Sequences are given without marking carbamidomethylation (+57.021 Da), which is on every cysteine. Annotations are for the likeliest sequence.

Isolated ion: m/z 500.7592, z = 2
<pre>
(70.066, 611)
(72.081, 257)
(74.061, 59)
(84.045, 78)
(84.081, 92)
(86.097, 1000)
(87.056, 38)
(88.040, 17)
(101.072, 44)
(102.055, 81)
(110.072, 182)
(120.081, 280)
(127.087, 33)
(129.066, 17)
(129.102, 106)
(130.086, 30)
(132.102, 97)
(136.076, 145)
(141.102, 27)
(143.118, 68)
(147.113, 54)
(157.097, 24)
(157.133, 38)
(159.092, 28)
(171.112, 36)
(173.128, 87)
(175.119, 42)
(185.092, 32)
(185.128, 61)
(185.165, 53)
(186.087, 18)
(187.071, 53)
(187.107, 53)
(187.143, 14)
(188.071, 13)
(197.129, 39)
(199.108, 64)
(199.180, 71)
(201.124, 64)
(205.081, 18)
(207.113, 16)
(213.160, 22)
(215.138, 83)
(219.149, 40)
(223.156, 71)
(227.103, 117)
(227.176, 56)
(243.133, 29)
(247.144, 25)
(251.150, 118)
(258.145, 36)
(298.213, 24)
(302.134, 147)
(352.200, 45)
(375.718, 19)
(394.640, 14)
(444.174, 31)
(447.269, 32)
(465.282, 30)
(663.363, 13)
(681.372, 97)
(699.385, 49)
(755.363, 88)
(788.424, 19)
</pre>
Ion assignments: 205.081 y2 +EG; 302.134 y3 +P; 251.150 b2 +HI; 352.200 b3 +T; 465.282 b4 +I; 699.385 b6 +FS; 187.071 y2-H2O; 447.269 b4-H2O; 681.372 b6-H2O; 223.156 a2; 157.097 int SP-CO; 185.092 int SP; 187.143 int IT-CO; 197.129 int IT-H2O; 199.108 int PE-CO; 215.138 int IT; 227.103 int PE; 70.066 imm. P; 74.061 imm. T; 84.045 imm. E-H2O; 86.097 imm. L/I; 102.055 imm. E; 110.072 imm. H; 120.081 imm. F
Assignment: HITIFSPEG (uncertain)

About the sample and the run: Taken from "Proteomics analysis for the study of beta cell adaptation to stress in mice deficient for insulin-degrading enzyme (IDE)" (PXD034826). Sample from Mus musculus. Conditions of this sample: strain: NOD; material: pancreatic islets. Digestion was done with trypsin. Instrument: timsTOF. Fragments with a clear isotope pattern were recalculated as singly charged ions.